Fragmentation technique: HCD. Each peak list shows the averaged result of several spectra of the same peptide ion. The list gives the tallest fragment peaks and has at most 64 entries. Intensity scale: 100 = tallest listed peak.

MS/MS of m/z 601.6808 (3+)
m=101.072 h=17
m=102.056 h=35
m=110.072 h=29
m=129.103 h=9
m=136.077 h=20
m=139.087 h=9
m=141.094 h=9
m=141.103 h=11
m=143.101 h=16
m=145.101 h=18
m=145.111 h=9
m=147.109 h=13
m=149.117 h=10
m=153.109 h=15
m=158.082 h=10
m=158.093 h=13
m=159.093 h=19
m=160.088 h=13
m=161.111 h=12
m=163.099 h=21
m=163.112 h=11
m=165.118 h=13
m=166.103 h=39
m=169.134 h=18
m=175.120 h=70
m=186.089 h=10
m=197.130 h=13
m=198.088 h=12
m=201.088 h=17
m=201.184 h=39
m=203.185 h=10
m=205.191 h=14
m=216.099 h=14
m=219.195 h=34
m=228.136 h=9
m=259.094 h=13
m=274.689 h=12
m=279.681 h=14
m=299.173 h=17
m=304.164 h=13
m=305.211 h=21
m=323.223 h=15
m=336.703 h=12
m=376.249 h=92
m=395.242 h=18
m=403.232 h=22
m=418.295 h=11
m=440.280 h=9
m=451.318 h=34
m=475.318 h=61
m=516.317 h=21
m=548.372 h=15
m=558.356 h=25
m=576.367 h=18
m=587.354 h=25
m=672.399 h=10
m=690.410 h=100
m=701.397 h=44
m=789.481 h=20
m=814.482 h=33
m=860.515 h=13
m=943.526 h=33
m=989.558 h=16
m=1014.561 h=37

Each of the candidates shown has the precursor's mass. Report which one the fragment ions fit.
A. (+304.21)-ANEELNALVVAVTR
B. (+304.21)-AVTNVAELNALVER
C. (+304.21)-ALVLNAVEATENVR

Answer: B
Matched b and y ions per candidate: 2 for A, 16 for B and 2 for C.

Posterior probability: 99%
Fragment assignments:
* 690.410 = b(4)
* 376.249 = b(1)
* 175.120 = y(1)
* 475.318 = b(2)
* 701.397 = y(6)
* 1014.561 = y(9)
* 102.056 = imm(E)
* 814.482 = y(7)
* 943.526 = y(8)
* 587.354 = y(5)
* 558.356 = b(3)-H2O
* 403.232 = y(3)
* 516.317 = y(4)
* 305.211 = cleaved tag
* 789.481 = b(5)
* 576.367 = b(3)
* 201.088 = internal AE
* 299.173 = internal LNA
* 989.558 = b(7)
* 548.372 = a(3)
* 216.099 = internal TN
* 860.515 = b(6)
* 158.093 = y(1)-NH3
* 304.164 = y(2)
* 198.088 = internal TN-H2O
* 672.399 = b(4)-H2O
* 186.089 = internal NA
* 228.136 = internal LN